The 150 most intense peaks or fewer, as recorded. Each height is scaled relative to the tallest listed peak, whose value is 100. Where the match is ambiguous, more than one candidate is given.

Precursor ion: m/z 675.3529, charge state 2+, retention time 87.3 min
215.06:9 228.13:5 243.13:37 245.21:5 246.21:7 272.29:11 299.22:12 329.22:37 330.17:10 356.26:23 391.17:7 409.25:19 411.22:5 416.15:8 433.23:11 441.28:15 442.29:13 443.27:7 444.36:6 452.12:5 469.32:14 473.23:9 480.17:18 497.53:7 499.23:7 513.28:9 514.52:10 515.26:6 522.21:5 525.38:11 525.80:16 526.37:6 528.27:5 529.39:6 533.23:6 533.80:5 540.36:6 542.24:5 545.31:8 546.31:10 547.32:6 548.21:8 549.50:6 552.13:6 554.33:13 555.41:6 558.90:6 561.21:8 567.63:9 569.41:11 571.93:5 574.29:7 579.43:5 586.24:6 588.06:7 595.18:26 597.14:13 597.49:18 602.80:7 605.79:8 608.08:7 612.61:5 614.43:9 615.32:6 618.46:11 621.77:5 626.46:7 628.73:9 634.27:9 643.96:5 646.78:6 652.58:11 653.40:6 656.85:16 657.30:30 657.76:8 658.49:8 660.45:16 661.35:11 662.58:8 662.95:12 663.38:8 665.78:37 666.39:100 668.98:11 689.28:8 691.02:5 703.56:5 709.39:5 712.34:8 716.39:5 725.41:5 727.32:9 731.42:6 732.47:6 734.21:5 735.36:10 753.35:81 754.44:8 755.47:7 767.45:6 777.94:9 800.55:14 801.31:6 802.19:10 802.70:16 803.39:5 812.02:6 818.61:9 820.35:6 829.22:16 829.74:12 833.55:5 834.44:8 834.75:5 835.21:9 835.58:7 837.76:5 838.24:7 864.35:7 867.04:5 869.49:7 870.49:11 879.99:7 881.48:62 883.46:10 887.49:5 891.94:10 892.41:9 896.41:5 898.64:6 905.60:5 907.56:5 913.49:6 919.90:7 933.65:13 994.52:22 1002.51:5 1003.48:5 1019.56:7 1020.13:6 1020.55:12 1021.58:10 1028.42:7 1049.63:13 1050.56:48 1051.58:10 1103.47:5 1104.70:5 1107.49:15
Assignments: 409.25 y3, 480.17 y4, 595.18 y5, 753.35 y7, 881.48 y8, 994.52 y9, 1107.49 y10, 554.33 y10++, 243.13 b2, 356.26 b3, 469.32 b4, 597.49 b5, 870.49 b8, 735.36 y7-H2O, 579.43 b5-H2O, 569.41 a5, 441.28 a4 or y8++, 754.44 y7 isotope
Candidate peptides:
* LELLQSADASFR, probability 99%
Modified residues: none | Calculated monoisotopic mass: 1348.6987 Da | Protein's organism: Prymnesium parvum | Neutral mass: 1348.691 Da

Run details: Organism: Prymnesium parvum. Sample details: strain: 12B1; material: lyophilized cell pellet; extract: tryptic peptides (urea/SDS lysate). Proteolytic enzyme: trypsin. Instrument: Orbitrap Fusion (fragmentation by CID). Fragment tolerance: 0.5 m/z.